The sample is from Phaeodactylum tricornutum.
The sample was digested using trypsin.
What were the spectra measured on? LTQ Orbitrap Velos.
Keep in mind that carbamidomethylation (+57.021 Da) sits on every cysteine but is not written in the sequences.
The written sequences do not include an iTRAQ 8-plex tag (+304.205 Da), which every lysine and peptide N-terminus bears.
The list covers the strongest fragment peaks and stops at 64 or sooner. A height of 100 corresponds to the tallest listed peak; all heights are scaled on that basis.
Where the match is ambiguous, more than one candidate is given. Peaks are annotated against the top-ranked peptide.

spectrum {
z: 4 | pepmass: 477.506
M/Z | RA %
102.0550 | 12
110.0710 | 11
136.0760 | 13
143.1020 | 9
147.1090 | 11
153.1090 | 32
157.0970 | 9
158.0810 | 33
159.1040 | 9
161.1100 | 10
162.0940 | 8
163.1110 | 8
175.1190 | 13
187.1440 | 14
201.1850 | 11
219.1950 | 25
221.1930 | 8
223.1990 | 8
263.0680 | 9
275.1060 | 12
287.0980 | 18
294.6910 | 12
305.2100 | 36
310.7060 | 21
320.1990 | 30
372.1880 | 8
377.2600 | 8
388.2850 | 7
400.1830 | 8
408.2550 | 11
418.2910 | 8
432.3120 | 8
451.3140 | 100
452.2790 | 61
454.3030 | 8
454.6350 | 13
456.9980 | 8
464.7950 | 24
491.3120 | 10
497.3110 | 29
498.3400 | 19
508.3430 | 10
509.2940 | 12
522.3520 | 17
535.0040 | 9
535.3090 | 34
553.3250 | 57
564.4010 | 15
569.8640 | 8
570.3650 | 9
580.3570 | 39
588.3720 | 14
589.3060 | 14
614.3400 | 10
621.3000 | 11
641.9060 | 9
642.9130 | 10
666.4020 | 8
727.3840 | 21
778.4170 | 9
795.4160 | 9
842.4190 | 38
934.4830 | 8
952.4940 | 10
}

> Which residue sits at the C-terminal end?
The residue is lysine (K).

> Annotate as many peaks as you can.
451.31 [y1] | 580.36 [y2] | 727.38 [y3] | 842.42 [y4] | 621.30 [y8^2+] | 452.28 [b1] | 553.33 [b2] | 666.40 [b3] | 952.49 [b6] | 778.42 [y4-CH4SO] | 535.31 [b2-H2O] | 934.48 [b6-H2O] | 287.10 [internal GDN] | 400.18 [internal IGDN] | 102.06 [Imm-E] | 305.21 [tag ion]

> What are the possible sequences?
FTIGDNIDM[Oxidation]EK, firm

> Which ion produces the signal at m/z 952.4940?
The annotation at m/z 952.4940 is b6, which stands for the first 6 residues (FTIGDN), charge 1+.